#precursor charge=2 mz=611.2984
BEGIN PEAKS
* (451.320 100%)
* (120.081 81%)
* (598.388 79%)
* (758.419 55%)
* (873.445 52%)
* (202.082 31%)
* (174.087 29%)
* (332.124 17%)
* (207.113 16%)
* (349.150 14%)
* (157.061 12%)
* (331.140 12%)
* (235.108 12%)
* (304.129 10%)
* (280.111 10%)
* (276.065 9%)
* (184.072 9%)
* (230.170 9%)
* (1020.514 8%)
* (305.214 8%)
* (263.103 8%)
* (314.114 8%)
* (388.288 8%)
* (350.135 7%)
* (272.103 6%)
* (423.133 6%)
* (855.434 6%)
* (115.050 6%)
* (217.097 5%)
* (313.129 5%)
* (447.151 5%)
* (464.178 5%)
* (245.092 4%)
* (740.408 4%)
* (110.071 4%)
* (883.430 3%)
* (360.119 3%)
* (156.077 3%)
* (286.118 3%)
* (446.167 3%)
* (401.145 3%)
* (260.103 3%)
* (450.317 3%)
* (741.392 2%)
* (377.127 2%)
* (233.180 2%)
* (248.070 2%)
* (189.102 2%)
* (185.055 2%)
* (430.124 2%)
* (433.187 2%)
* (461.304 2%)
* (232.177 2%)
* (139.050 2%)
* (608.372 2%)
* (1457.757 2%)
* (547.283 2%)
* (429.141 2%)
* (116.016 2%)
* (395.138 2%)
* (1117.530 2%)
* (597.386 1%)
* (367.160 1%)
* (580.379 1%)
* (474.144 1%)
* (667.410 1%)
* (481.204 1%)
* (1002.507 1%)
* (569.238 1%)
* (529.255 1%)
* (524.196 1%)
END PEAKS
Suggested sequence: NSFDC[Carbamidomethyl]FK[TMTpro]
ID confidence: confident, 99%
Modifications: carbamidomethylation on C5 and a TMTpro tag on K7 | Formula: C48[13C]7H81N11[15N]2O16S | Calculated mass: 1220.5820 Da | Mass error: +0.2 ppm | Cleavages seen: 5 of 6 | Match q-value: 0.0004 | Observed mass: 1220.582 Da
Fragment assignments:
120.081: Imm-F
174.087: a(2)
184.072: b(2)-H2O
185.055: b(2)-NH3
202.082: b(2)
207.113: int. SF-CO
217.097: int. SF-H2O
235.108: int. SF
248.070: int. DC[Carbamidomethyl]-CO
263.103: int. FD
276.065: int. DC[Carbamidomethyl]
305.214: tag ion
331.140: b(3)-H2O
332.124: b(3)-NH3
349.150: b(3)
350.135: int. SFD
423.133: int. FDC[Carbamidomethyl]
446.167: b(4)-H2O
447.151: b(4)-NH3
451.320: y(1)
464.178: b(4)
580.379: y(2)-H2O
598.388: y(2)
740.408: y(3)-H2O
741.392: y(3)-NH3
758.419: y(3)
855.434: y(4)-H2O
873.445: y(4)
1002.507: y(5)-H2O
1020.514: y(5)

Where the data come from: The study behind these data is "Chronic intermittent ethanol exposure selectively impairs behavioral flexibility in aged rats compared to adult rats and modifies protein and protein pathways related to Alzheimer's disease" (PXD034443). Taxonomy: Rattus norvegicus. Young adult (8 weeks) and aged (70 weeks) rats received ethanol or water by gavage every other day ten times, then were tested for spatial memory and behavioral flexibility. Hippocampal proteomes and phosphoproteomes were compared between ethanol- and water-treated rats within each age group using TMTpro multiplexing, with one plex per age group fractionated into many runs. Sample conditions: material: hippocampus; time: young adult (8 weeks old at start); tmt mix: ethanol gavage and water gavage rats; fraction: 18. Proteins were cut into peptides with trypsin. MS instrument: Q Exactive HF.